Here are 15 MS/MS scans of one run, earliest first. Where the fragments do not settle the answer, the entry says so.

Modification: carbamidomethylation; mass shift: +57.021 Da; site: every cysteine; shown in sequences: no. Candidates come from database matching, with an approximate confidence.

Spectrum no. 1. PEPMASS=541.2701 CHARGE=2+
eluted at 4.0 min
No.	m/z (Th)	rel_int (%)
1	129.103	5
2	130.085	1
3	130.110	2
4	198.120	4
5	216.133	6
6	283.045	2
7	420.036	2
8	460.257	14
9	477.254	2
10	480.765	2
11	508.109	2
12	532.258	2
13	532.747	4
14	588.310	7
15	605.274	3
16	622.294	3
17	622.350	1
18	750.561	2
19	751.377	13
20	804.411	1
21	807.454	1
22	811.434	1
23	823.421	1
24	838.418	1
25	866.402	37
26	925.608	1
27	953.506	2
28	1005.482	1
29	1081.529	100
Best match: SKDYQPTSR
Match confidence: 0.70
Assignments:
198.120  b2-H2O
216.133  b2
460.257  y4
532.258  precursor-H2O²⁺
532.747  precursor-NH3²⁺
588.310  y5
622.294  b5
751.377  y6
866.402  y7
1081.529  precursor

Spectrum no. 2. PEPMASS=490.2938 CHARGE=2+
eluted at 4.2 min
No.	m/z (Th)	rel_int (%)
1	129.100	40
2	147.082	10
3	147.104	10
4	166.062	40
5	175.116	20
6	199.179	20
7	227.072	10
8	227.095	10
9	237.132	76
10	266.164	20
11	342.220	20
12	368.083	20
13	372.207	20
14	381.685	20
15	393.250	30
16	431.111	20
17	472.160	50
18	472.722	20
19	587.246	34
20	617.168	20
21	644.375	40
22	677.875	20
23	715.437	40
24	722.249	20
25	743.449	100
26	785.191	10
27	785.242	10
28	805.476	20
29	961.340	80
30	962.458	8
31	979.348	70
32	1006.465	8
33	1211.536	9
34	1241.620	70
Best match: VHVNNLKR
Match confidence: 0.45
Assignments:
175.116  y1
237.132  b2
644.375  y5
743.449  y6
805.476  b7

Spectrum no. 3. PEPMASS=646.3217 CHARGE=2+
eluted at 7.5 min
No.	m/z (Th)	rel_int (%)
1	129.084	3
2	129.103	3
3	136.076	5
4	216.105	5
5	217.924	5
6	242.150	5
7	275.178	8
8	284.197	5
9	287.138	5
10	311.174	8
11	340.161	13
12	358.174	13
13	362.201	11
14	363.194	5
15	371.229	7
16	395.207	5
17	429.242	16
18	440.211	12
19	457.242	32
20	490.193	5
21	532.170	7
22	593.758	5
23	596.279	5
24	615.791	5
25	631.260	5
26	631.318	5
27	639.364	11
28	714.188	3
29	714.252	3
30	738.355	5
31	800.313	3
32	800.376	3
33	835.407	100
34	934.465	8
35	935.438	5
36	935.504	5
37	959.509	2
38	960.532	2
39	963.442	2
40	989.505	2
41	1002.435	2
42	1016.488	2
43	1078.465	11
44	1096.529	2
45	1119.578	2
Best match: AASQVPSNAYQR
Match confidence: 0.70
Assignments:
136.076  immonium Y
287.138  int. ASQ
340.161  b4-H2O
358.174  b4
440.211  b5-NH3
457.242  b5
738.355  y6
835.407  y7

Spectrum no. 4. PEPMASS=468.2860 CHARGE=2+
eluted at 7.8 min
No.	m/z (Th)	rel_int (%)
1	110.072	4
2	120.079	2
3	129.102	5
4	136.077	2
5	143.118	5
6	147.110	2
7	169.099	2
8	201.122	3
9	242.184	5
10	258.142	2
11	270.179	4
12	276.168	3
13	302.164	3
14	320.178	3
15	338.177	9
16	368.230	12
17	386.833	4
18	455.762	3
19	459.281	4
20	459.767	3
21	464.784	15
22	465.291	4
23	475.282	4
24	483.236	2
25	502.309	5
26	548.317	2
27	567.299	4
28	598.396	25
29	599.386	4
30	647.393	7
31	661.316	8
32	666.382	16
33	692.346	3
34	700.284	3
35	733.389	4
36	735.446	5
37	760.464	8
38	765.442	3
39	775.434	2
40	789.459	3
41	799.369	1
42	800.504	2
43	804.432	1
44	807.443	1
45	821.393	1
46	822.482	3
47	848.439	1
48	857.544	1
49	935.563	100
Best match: LSHPLLQK
Match confidence: 0.70
Assignments:
110.072  immonium H
129.102  y1-H2O
147.110  y1
201.122  b2
258.142  y2-NH3
338.177  b3
368.230  y6²⁺
459.281  precursor-H2O²⁺
459.767  precursor-NH3²⁺
548.317  b5
598.396  y5
735.446  y6
789.459  b7
822.482  y7
935.563  precursor

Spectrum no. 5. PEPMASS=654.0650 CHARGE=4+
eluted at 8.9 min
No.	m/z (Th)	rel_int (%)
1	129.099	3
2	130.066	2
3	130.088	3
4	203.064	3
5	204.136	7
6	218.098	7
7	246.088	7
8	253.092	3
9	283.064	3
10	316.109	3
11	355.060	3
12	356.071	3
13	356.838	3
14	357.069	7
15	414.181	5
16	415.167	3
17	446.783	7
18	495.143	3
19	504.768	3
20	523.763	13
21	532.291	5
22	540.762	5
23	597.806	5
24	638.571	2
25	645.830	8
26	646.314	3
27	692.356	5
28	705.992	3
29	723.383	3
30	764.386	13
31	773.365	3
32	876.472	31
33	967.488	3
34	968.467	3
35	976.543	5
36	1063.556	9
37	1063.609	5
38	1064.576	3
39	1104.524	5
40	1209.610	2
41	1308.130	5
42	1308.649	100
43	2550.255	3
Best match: no confident match

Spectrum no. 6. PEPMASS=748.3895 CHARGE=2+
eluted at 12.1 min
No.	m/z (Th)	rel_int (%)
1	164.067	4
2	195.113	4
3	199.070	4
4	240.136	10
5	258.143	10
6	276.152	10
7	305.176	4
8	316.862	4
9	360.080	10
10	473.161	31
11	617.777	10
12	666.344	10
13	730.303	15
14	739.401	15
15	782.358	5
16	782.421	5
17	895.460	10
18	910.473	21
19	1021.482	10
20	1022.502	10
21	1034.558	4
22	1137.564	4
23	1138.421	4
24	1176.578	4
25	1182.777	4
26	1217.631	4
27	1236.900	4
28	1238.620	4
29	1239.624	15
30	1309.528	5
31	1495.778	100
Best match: EKTVQPFPMGPHK
Match confidence: 0.75
Assignments:
240.136  b2-H2O
258.143  b2
666.344  y6
910.473  y8
1021.482  y9-NH3
1238.620  y11
1495.778  precursor

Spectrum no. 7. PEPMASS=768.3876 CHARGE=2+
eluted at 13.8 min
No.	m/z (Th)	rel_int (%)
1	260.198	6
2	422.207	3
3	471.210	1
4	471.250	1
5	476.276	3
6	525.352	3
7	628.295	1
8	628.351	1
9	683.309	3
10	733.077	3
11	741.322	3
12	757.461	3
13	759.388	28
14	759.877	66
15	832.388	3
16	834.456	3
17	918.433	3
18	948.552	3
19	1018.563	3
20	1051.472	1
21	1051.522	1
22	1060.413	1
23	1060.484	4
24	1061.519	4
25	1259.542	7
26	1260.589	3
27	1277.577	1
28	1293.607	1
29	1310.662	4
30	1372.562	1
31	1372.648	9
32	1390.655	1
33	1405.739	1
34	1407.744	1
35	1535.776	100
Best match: unassigned

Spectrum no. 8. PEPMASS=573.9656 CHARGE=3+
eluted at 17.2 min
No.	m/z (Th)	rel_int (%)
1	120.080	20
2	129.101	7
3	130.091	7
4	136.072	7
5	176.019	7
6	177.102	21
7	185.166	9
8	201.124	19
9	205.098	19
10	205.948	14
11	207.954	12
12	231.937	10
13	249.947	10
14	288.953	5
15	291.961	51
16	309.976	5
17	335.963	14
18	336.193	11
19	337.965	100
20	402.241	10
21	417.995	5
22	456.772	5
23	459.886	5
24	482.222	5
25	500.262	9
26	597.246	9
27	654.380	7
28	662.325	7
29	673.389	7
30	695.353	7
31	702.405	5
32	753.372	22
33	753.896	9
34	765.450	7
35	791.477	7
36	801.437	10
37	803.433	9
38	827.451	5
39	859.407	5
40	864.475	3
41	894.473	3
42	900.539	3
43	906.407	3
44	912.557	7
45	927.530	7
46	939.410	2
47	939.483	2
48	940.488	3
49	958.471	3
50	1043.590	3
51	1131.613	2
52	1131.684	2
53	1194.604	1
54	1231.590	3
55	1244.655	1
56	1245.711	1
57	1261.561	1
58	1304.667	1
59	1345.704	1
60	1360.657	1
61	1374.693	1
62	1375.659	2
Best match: no confident match

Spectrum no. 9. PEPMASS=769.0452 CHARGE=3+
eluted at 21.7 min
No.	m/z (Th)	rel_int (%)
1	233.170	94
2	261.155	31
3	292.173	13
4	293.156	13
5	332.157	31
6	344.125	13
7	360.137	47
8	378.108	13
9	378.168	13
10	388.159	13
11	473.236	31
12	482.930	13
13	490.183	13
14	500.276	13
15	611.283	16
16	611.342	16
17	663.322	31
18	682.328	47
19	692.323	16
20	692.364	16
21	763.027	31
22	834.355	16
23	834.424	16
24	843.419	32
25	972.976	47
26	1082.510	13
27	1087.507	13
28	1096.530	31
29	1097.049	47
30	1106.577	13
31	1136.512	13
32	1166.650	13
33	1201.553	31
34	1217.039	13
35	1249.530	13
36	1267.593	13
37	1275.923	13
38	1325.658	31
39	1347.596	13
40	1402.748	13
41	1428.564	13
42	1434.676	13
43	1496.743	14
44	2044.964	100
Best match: IFTEEMTKGTEEGLKYCLR
Match confidence: 0.55
Assignments:
261.155  b2
360.137  int. TEE
378.168  int. FTE
473.236  b4-H2O
663.322  y11²⁺
682.328  y17³⁺
763.027  precursor-H2O³⁺
834.355  b7-H2O
834.424  y14-H2O²⁺
843.419  y14²⁺
1087.507  y18-H2O²⁺
1096.530  y18²⁺
1267.593  b11
1325.658  y11
2044.964  y17

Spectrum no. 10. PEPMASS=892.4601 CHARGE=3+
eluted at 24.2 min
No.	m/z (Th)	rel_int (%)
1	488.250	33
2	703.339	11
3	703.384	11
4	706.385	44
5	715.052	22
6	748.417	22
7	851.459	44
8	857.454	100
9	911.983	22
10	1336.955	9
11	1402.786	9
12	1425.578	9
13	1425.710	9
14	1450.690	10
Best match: VRLQTAPPGRFNGTM(+15.99)ACVWQTLR
Match confidence: 0.60
Assignments:
703.384  y5
748.417  b14²⁺
857.454  b16²⁺

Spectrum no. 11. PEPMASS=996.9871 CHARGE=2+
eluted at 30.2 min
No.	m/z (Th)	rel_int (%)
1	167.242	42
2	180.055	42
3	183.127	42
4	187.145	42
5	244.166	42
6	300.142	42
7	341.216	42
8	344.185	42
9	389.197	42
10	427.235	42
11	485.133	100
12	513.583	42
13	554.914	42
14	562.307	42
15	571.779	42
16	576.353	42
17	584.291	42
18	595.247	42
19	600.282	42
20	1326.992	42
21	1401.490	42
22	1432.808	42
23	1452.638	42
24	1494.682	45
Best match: unassigned

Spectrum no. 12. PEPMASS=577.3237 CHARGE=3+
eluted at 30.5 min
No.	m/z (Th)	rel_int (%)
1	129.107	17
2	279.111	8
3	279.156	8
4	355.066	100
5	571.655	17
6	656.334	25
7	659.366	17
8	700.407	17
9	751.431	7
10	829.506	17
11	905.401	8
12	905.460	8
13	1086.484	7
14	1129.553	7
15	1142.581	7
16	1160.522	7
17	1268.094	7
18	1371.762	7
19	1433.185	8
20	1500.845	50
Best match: TQTDLDKVLLEDVIK
Match confidence: 0.60
Assignments:
571.655  precursor-NH3³⁺
700.407  y12²⁺
829.506  y7
1500.845  y13

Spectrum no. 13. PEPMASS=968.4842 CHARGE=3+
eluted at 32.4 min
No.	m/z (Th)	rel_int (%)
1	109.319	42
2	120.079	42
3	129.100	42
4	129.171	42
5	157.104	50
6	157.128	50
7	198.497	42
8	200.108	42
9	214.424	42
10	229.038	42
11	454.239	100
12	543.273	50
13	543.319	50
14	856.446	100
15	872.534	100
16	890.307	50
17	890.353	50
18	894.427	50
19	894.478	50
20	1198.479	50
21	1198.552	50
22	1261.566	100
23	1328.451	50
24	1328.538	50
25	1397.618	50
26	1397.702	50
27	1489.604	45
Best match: no confident match

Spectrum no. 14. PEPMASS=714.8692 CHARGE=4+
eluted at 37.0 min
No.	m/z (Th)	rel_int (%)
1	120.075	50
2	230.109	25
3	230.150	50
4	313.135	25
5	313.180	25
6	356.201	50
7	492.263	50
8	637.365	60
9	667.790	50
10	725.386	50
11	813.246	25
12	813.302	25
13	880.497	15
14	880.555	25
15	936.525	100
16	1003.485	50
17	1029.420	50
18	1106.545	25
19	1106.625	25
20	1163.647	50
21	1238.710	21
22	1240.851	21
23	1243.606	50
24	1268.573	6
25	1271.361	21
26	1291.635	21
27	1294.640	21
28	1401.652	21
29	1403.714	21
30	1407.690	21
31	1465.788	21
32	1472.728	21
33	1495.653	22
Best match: unassigned

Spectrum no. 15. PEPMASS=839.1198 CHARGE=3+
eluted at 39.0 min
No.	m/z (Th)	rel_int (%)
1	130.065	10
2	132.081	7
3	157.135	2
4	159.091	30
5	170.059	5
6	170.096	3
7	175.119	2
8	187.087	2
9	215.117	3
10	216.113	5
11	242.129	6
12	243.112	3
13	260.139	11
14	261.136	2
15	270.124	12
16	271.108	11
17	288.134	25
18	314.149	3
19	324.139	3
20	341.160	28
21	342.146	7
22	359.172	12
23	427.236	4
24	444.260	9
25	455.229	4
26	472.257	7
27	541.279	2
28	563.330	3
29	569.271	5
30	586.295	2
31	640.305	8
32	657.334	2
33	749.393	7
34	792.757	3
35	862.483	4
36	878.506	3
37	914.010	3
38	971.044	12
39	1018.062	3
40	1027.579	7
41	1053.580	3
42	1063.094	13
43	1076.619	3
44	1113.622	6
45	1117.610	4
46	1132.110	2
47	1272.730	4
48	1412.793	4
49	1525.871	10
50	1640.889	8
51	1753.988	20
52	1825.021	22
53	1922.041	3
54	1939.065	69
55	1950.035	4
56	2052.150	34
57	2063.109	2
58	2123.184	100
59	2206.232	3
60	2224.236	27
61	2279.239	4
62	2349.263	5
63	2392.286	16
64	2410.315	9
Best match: FSNDILQTLMVSLTKQPPNGRR
Match confidence: 0.30
Assignments:
175.119  y1
1018.062  y18-NH3²⁺
1053.580  y9
1132.110  y20-H2O²⁺
1922.041  y17-NH3
1939.065  y17
2052.150  y18

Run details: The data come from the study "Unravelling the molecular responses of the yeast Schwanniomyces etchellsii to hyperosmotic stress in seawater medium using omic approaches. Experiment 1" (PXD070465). Conditions of this sample: organism: Schwanniomyces etchellsii; strain: CECT 11406; material: yeast cells. Cleavage enzyme: trypsin. Mass spectrometer used: TripleTOF 6600+.